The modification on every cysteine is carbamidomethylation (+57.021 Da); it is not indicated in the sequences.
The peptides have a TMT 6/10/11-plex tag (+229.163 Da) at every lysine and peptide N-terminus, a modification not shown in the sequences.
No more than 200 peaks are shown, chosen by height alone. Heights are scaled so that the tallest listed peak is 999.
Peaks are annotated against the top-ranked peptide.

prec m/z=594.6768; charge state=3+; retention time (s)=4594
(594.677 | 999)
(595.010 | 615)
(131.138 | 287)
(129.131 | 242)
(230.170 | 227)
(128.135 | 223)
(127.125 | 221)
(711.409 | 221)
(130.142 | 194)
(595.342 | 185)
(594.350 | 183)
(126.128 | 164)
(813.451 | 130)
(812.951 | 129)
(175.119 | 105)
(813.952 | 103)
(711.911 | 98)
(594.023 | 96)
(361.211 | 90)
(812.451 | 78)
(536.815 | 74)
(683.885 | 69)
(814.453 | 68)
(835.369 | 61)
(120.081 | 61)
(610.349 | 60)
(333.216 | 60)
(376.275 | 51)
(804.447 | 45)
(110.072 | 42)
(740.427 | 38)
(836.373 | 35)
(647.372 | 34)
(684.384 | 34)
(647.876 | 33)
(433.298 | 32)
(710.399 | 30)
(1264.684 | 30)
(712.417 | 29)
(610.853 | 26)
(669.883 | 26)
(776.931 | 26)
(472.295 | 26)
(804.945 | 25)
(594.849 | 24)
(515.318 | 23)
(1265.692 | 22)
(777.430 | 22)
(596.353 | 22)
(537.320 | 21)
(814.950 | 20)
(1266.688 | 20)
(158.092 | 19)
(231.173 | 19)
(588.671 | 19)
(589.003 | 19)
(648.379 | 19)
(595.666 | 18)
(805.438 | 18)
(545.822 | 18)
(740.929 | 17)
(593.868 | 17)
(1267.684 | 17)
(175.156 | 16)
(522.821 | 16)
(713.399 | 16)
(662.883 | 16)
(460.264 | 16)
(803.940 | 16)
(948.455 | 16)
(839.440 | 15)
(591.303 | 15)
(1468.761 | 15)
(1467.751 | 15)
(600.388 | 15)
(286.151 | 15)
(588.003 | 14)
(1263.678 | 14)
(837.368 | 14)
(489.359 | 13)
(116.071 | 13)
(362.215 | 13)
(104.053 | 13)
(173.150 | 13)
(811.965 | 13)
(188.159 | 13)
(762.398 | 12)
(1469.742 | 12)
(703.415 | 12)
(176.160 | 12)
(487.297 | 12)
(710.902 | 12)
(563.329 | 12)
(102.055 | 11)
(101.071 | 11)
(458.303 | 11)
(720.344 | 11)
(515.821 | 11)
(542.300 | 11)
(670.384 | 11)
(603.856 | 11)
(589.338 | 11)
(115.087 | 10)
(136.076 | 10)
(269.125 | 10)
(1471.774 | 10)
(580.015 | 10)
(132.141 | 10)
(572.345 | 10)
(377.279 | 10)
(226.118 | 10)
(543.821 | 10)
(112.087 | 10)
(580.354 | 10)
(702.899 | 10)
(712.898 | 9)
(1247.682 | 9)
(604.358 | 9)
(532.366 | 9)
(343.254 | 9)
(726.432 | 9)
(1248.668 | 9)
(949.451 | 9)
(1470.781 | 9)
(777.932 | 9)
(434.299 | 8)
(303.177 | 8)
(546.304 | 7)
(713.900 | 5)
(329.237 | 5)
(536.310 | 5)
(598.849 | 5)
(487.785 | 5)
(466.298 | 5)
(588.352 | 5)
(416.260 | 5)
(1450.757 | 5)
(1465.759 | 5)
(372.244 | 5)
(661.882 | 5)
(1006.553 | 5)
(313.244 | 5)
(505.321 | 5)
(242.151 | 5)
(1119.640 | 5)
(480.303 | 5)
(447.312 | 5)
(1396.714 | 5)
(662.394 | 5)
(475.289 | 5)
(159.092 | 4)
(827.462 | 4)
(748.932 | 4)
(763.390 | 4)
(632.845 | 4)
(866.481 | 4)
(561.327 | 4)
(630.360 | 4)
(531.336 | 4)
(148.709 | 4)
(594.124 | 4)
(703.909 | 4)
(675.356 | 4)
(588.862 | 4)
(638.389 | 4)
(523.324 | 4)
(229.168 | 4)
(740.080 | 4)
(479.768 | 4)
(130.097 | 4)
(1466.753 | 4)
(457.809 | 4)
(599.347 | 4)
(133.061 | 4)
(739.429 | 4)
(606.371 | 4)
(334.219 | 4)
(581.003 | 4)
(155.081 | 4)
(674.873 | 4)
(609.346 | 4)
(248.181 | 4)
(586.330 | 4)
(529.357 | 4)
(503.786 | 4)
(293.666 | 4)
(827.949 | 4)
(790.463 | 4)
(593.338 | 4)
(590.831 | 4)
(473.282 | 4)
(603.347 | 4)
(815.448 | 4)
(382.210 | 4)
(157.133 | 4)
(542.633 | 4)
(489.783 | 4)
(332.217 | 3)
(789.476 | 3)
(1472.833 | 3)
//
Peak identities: 101.071 [imm Q], 102.055 [imm E], 104.053 [imm M], 112.087 [imm R-NH3], 120.081 [imm F], 126.128 [tag reporter], 127.125 [tag reporter], 128.135 [tag reporter], 129.131 [tag reporter], 130.142 [tag reporter], 131.138 [tag reporter], 132.141 [tag reporter isotope], 158.092 [y1-NH3+], 175.119 [y1+], 226.118 [int PQ], 230.170 [cleaved tag], 231.173 [cleaved tag isotope], 242.151 [int LQ], 286.151 [y2-NH3+], 303.177 [y2+], 333.216 [a1+], 334.219 [a1+ isotope], 361.211 [b1+], 362.215 [b1+ isotope], 416.260 [y3+], 472.295 [b4++], 536.815 [b5++], 537.320 [b5++ isotope], 546.304 [y4-NH3+], 563.329 [y4+], 588.671 [prec-H2O+++], 589.003 [prec-H2O+++ isotope], 589.338 [prec-H2O+++ 2nd isotope], 594.677 [prec+++], 595.010 [prec+++ isotope], 595.342 [prec+++ 2nd isotope], 598.849 [y7++], 599.347 [y7++ isotope], 610.349 [b6++], 610.853 [b6++ isotope], 662.883 [y8++], 674.873 [b7-H2O++], 683.885 [b7++], 684.384 [b7++ isotope], 702.899 [y9-NH3++], 710.399 [y5+], 711.409 [y9++], 711.911 [y9++ isotope], 712.417 [int PQKE], 740.427 [b8++], 740.929 [b8++ isotope], 804.447 [b9++], 804.945 [b9++ isotope], 839.440 [y6+], 1006.553 [int PQKEFF]
Likeliest peptide: MPQKEFFLQR
Assignment confidence: 0.99
Calculated monoisotopic mass: 1781.0064 Da; Cleavages seen: 9 of 9; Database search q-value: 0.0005; Observed mass: 1781.009 Da
Likely co-fragmented peptide: TEMEDLMSSKDDVGK [z=4] - 376.275 [y1+], 433.298 [y2+], 460.264 [b2+], 532.366 [y3+], 591.303 [b3+], 720.344 [b4+], 835.369 [b5+], 948.455 [b6+]

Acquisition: The material is from Mus musculus. Experimental condition: material: bone marrow myeloid progenitor cells (Lineage- Sca1- Kit+); genotypes mixed: control (Elp3 floxed) and Elp3-deficient (Elp3 floxed vav-iCre), 3 each. enzyme=trypsin. Instrument of acquisition: Q Exactive.